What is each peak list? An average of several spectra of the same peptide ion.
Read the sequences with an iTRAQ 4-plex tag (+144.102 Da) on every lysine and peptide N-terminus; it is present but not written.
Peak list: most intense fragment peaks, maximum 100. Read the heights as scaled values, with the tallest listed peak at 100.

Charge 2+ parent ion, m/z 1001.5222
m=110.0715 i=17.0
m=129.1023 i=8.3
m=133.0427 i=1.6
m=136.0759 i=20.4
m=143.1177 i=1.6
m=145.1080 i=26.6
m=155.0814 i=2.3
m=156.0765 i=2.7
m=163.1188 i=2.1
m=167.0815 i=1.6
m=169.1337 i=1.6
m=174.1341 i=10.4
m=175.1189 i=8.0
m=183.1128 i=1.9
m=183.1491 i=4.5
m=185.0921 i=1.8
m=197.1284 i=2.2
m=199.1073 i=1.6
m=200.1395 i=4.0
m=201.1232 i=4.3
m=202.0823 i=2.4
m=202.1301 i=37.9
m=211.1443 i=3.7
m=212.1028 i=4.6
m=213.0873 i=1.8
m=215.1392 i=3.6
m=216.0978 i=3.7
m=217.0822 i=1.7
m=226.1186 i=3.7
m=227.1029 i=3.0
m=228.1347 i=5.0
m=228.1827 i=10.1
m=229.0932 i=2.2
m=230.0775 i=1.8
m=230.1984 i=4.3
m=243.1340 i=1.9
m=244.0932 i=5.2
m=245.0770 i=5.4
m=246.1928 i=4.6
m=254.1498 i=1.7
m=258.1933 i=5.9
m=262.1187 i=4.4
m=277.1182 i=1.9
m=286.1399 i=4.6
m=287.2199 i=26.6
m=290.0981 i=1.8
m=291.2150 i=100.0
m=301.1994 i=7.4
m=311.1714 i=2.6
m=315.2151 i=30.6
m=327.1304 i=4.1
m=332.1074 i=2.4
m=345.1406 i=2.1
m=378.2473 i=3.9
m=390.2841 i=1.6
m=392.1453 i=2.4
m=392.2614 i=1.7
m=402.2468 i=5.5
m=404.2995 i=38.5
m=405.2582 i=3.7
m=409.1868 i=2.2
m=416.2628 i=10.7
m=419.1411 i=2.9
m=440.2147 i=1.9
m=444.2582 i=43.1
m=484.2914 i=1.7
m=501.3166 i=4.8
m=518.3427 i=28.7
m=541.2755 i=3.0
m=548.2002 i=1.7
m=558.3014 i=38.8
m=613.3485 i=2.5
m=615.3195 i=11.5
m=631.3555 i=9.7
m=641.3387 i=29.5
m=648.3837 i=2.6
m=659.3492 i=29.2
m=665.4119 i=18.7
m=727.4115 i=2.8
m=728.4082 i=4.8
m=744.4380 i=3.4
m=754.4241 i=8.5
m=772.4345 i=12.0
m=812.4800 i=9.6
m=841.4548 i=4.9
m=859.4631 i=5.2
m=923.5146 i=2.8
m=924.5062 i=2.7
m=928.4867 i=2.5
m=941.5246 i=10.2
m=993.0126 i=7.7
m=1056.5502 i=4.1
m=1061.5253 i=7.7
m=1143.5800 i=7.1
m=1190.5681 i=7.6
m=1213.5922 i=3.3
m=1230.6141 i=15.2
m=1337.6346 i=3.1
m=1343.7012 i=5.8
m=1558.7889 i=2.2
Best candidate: GIENTISSDEFFNIK
How sure: high, 99%
Molecular formula: C84[13C]6H140N20[15N]2O29
Bond coverage: 14 of 14
Source protein: Glutathione reductase (GR, O15770)
Residues whose order the peaks leave open: none
Assignments:
- 291.2150: y1
- 444.2582: b3
- 558.3014: b4
- 404.2995: y2
- 202.1301: b1
- 315.2151: b2
- 641.3387: b5-H2O
- 659.3492: b5
- 518.3427: y3
- 287.2199: a2
- 145.1080: cleaved tag
- 665.4119: y4
- 1230.6141: y9
- 772.4345: b6
- 416.2628: a3
- 174.1341: a1
- 941.5246: y6
- 631.3555: a5
- 812.4800: y5
- 754.4241: b6-H2O
- 993.0126: precursor-NH3(2+)
- 1061.5253: b9
- 1190.5681: b10
- 1143.5800: y8
- 1343.7012: y10
- 245.0770: internal DE
- 859.4631: b7
- 244.0932: internal EN
- 228.1347: internal NI
- 841.4548: b7-H2O
- 501.3166: y3-NH3
- 262.1187: internal FN
- 201.1232: internal IS
- 327.1304: internal ENT-H2O
- 1056.5502: y7
- 200.1395: internal NI-CO
- 216.0978: internal NT
- 215.1392: internal TI
- 744.4380: a6
- 1213.5922: y9-NH3
- 1337.6346: b11
- 541.2755: b4-NH3
- 419.1411: internal SSDE
- 923.5146: y6-H2O
- 924.5062: y6-H2O 13C
- 648.3837: y4-NH3
- 928.4867: b8-H2O
- 392.1453: internal DEF
- 332.1074: internal SDE
- 409.1868: internal FFN
- 1558.7889: y12
- 197.1284: internal TI-H2O
- 345.1406: internal ENT
- 183.1128: internal IS-H2O
- 277.1182: internal EF
- 243.1340: internal IE
- 290.0981: internal SSD
- 217.0822: internal DE-CO

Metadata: Sample from Plasmodium falciparum. How were the ions fragmented? By HCD.